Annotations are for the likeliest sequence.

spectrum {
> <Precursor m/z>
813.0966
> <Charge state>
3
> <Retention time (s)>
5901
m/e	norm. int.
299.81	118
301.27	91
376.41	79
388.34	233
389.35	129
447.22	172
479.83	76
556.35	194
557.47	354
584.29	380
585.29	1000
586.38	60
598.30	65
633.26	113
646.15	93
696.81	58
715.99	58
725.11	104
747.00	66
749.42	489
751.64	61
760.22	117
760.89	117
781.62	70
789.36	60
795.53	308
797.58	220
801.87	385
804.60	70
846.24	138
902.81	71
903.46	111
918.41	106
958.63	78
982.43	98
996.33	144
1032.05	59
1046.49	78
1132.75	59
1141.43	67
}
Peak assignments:
- 376.41: y1
- 447.22: y2
- 633.26: y3
- 918.41: y6
- 1046.49: y8
- 598.30: b3
- 299.81: b3++
- 958.63: b6
- 479.83: b6++
- 646.15: b9++
- 725.11: b11++
- 760.22: b12++
- 846.24: b14++
- 902.81: b15++
- 996.33: b16++
- 715.99: b11-H2O++
First choice: [TMT6plex]-RPDNFVFGQTGAGNNWAK[TMT6plex], probability 99%
Mods: a TMT 6/10/11-plex tag on the N-terminus and a TMT 6/10/11-plex tag on K18
Molecular formula: C104[13C]8H167N29[15N]2O30
Calculated monoisotopic mass: 2436.2704 Da
Precursor mass error: -1.0 ppm
Share of listed intensity explained: 25%
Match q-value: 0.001
Precursor neutral mass: 2436.268 Da
Termini: one end was not made by the enzyme

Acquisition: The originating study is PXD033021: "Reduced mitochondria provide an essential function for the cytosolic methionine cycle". The material is from Paratrimastix pyriformis. Sample conditions: material: cells; tmt channels: differential centrifugation subcellular fractions (LOPIT). Digestion was done with trypsin. Fragment spectra were generated by CID and measured on Orbitrap Fusion. MS2 resolution: low (0.5 m/z tolerance).